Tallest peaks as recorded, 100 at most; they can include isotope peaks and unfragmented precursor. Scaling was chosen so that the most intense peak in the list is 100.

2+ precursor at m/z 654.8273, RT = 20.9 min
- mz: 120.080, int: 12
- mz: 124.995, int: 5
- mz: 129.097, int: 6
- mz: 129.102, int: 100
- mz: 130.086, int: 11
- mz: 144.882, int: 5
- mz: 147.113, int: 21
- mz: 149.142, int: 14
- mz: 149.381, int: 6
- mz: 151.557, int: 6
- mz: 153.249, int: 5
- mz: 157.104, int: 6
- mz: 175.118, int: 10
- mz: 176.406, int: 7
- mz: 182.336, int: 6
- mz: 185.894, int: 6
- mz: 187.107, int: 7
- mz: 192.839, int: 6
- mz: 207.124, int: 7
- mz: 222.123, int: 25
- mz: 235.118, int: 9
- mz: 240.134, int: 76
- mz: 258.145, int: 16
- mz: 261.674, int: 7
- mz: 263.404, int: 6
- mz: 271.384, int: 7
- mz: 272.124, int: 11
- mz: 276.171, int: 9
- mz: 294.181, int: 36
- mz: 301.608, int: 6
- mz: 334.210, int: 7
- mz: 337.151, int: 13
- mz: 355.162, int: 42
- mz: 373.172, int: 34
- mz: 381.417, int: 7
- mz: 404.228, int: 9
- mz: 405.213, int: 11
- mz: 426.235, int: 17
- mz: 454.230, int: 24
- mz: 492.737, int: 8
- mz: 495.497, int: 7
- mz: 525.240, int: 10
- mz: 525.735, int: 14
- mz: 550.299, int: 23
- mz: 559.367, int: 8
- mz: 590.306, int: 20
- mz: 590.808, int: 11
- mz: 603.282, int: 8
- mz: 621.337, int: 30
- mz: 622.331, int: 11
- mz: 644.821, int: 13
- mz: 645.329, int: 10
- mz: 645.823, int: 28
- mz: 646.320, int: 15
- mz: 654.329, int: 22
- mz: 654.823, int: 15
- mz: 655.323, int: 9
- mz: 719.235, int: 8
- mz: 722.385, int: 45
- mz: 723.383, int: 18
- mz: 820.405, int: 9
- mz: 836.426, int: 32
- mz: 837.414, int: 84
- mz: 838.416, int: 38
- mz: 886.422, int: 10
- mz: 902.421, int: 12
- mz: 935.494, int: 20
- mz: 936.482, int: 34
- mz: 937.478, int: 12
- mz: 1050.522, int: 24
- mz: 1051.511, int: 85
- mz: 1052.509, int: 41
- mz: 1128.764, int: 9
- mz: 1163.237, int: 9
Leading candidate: EKDVN[Deamidated]TAGAQFK, very high, 98%
Modified residues: deamidation on N5
Calculated monoisotopic mass: 1307.6357 Da
From protein: Hypothetical lipoprotein (Fjoh_3290, A5FER3)
Residues: 152-163
Organism: Flavobacterium johnsoniae
Neutral mass: 1307.640 Da
Identified fragments: 129.102 [y1-H2O] | 1051.511 [y10] | 837.414 [y8] | 240.134 [b2-H2O] | 722.385 [y7] | 355.162 [b3-H2O] | 1052.509 [y10 M+1] | 838.416 [y8 M+1] | 294.181 [y2] | 936.482 [y9] | 373.172 [b3] | 621.337 [y6] | 645.823 [prec-H2O²⁺] | 454.230 [b4-H2O] | 550.299 [y5] | 147.113 [y1] | 590.306 [y11²⁺] | 723.383 [y7 M+1] | 258.145 [b2] | 646.320 [prec-H2O²⁺ M+1] | 654.823 [prec²⁺] | 120.080 [imm(F)] | 937.478 [y9 M+1] | 405.213 [y3-NH3] | 130.086 [y1-NH3] | 590.808 [y11²⁺ M+1] | 276.171 [y2-H2O] | 655.323 [prec²⁺ M+1] | 404.228 [y3-H2O]

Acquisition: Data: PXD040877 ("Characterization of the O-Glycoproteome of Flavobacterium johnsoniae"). Derived from Flavobacterium johnsoniae UW101. Proteolysis was carried out with trypsin. The spectra were recorded on Orbitrap Fusion Lumos.